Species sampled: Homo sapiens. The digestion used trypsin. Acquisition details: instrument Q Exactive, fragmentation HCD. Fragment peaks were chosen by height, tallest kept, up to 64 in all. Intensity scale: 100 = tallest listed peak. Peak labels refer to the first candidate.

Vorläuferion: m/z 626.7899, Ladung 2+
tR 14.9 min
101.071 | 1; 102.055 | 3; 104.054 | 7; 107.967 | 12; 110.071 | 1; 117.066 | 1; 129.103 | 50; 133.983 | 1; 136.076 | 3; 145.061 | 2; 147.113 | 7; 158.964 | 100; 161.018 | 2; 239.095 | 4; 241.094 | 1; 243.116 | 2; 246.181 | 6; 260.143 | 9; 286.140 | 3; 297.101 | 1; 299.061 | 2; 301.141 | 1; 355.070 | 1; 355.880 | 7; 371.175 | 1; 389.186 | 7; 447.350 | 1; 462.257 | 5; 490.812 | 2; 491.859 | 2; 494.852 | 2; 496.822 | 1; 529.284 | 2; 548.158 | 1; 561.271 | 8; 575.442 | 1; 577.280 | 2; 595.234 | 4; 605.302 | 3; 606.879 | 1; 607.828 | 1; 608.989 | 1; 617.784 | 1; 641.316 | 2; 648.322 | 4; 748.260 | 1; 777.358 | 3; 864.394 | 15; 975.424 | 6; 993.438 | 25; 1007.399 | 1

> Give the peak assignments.
mz,ion
102.06,immonium E
104.05,immonium M
129.10,y1-18
147.11,y1
243.12,b2-17
246.18,y2
260.14,b2
371.18,b3-18
389.19,b3
462.26,y4
561.27,y10^2
577.28,y5
617.78,precursor-18^2
648.32,y6
777.36,y7
864.39,y8
975.42,y9-18
993.44,y9
1007.40,b9

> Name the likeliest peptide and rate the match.
MKESEADSEVK, probability 0.99

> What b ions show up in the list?
b2, b3 and b9.